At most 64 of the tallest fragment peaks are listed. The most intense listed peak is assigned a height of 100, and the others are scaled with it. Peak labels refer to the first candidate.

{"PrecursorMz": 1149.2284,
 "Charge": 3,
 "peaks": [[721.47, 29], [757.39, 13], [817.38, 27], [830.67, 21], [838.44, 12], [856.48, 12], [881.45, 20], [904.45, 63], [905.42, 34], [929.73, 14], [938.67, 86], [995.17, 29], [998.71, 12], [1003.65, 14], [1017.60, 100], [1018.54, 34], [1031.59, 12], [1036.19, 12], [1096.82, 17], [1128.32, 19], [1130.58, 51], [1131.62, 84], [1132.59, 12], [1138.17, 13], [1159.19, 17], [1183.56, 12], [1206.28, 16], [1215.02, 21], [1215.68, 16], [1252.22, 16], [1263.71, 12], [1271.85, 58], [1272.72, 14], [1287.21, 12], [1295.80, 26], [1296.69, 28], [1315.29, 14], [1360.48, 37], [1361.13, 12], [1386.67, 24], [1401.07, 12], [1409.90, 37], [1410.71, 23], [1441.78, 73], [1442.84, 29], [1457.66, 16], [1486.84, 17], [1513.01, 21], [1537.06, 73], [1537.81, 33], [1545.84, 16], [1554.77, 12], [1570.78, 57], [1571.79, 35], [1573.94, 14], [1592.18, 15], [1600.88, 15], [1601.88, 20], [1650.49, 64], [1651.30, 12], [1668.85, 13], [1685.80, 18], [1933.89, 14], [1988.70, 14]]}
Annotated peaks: 721.47 = y_14++, 817.38 = y_8+, 830.67 = y_16++, 838.44 = b_9-H2O+, 856.48 = b_9+, 881.45 = y_17++, 904.45 = y_9+, 905.42 = y_9+ isotope, 938.67 = y_18++, 995.17 = y_19++, 1017.60 = y_10+, 1018.54 = y_10+ isotope, 1130.58 = y_11+, 1206.28 = b_24-H2O++, 1215.02 = b_24++, 1252.22 = y_24++, 1271.85 = b_25++, 1295.80 = y_25++, 1315.29 = b_26++, 1360.48 = y_26++, 1386.67 = b_14+, 1409.90 = y_27++, 1441.78 = y_14+, 1442.84 = y_14+ isotope, 1457.66 = b_15+, 1537.06 = b_30++, 1570.78 = b_16+, 1571.79 = b_16+ isotope, 1573.94 = y_31++, 1650.49 = b_33++, 1685.80 = b_17+, 1933.89 = b_19+
Best match: DLAGN[Deamidated]GVVESSNNQAIDTM[Oxidation]APTLIISDDNVGAVK
Confidence in the match: likely
Precursor neutral mass: 3444.663 Da

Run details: Species in the dataset: Bathymodiolus thermophilus and Bathymodiolus azoricus. Sample conditions: material: gill tissue. Digestion: trypsin. MS2 resolution: low (0.5 m/z tolerance).